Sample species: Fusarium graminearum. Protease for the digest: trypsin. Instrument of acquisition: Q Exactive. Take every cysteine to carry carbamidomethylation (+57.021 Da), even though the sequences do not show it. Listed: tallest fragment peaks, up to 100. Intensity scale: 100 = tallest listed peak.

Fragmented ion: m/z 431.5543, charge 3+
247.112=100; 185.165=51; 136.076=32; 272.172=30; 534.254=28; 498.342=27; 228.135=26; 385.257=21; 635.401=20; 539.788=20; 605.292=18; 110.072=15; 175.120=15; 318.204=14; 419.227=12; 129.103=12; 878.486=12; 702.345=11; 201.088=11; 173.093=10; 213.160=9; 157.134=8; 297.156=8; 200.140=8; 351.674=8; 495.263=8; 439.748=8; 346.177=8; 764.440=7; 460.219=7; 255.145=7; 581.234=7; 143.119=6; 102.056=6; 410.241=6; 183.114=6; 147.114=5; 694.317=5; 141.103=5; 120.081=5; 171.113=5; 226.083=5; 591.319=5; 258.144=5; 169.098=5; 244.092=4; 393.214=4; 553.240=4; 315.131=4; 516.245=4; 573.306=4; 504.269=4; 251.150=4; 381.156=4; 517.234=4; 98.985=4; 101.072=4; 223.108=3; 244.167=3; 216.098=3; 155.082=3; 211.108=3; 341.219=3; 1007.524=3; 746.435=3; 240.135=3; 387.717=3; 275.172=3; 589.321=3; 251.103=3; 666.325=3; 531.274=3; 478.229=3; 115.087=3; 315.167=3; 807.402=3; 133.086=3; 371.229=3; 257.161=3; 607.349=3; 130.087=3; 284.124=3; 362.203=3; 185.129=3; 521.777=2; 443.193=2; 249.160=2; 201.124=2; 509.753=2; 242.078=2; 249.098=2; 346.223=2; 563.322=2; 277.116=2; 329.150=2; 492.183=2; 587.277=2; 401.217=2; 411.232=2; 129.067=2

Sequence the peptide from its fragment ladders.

Precursor: m/z 431.5543; charge: 3+; neutral mass: 1291.641 Da.

The y ions, taken from the C-terminus, build up from water plus a proton (19.018):
y1 147.114: +128.096 = K
y2 275.172: +128.058 = Q
y3 362.203: +87.031 = S
y4 419.227: +57.024 = G
y5 534.254: +115.027 = a mass that would fit D
y6 605.292: +71.038 = A
y7 702.345: +97.053 = P
Spacing between the final y ion and MH+: 590.30 = a gap, not read here

The b ions, taken from the N-terminus, build up from a proton (1.007):
b2 228.135: +227.128 = possibly A + R, or L/I + N, or Q + V
b3 341.219: +113.084 = L/I
b5 591.319: +250.100 = possibly S + Y

Combined: [227.128]L[250.100]PA[115.027]GSQK. These steps give only the mass of each gap. I and L are not distinguished.

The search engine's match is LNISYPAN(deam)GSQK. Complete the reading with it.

227.128 Da is LN, whose residues add up to 227.127.
250.100 Da is SY, whose residues add up to 250.095.
115.027 Da is N(deam), whose residues add up to 115.027.
Whole peptide: calculated 1291.641 Da, measured 1291.641.

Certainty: almost certain
Fragment matches: y1 = 147.114; y2 = 275.172; y3 = 362.203; y4 = 419.227; y5 = 534.254; y6 = 605.292; y7 = 702.345; y7 2+ = 351.674; b2 = 228.135; b3 = 341.219; b5 = 591.319; y1-H2O = 129.103; y1-NH3 = 130.087; y2-H2O = 257.161; y2-NH3 = 258.144; y3-NH3 2+ = 173.093; y4-H2O = 401.217; y5-H2O = 516.245; y5-NH3 = 517.234; y6-H2O = 587.277; b2-NH3 = 211.108; b4-H2O = 410.241; b4-NH3 = 411.232; b5-H2O = 573.306; a2 = 200.140; a5 = 563.322; int. AN(deam)G = 244.092; int. PAN(deam) = 284.124; int. NIS-H2O = 297.156; int. NIS = 315.167; int. NISY = 478.229; Imm-Q = 101.072; Imm-Y = 136.076